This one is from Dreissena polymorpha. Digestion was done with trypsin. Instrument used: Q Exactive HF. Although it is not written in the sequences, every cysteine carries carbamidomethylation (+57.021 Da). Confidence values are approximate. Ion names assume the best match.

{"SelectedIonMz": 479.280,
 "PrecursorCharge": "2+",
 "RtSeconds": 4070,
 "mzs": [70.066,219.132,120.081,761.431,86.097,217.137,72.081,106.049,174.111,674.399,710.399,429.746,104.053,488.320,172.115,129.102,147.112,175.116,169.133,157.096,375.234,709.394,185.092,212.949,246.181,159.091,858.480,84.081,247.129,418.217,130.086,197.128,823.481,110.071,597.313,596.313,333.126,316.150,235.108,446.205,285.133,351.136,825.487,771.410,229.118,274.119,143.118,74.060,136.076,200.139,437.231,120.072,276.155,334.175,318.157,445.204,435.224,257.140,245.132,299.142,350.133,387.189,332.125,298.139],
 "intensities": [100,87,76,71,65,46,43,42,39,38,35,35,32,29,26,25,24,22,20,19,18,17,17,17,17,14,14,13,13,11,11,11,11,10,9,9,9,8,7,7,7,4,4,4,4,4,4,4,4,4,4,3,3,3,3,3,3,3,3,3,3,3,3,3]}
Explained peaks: 70.07 imm P; 72.08 imm V; 86.10 imm L/I; 159.09 imm W; 169.13 a2; 175.12 y1; 197.13 b2; 375.23 y3; 429.75 y7 2+; 488.32 y4; 674.40 y5; 761.43 y6; 858.48 y7
Best hit: VPSWLSLR, probability 95%
Mods: none
Molecular formula: C45H72N12O11
Calculated monoisotopic mass: 956.5444 Da
Matched intensity: 40%
Measured neutral mass: 956.545 Da
Stretches of unproven order: S6-L7